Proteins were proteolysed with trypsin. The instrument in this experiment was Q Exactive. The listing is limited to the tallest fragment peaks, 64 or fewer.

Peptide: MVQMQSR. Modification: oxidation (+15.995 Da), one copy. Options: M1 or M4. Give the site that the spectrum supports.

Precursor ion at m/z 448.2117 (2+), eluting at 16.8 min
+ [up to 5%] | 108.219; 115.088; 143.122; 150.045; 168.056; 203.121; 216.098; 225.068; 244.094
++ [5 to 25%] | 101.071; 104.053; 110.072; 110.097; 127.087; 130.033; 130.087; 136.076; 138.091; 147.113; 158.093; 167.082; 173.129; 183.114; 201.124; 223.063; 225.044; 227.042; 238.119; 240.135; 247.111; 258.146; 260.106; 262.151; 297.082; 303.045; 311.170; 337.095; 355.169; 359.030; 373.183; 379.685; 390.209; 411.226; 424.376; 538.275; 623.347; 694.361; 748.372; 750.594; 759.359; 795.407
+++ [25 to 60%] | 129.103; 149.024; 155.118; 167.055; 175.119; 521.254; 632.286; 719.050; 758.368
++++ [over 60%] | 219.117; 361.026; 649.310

The residue carrying it is M1: M(+15.99)VQMQSR. Supporting ion data: y4 at 521.254, y5 at 649.310 and y6 at 748.372. Fit: M1, not M4.

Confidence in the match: 99%
Peak labels:
101.071: imm(Q)
104.053: imm(M)
158.093: y1-NH3
175.119: y1
183.114: b2-CH4SO
219.117: a2
247.111: b2
262.151: y2
311.170: b3-CH4SO
373.183: y3-NH3
390.209: y3
521.254: y4
632.286: y5-NH3
649.310: y5
748.372: y6
Probably co-isolated: VTGVPEHR/2 at m/z 447.75, with b2 201.124, b3 258.146, y4 538.275, y6 694.361, y7 795.407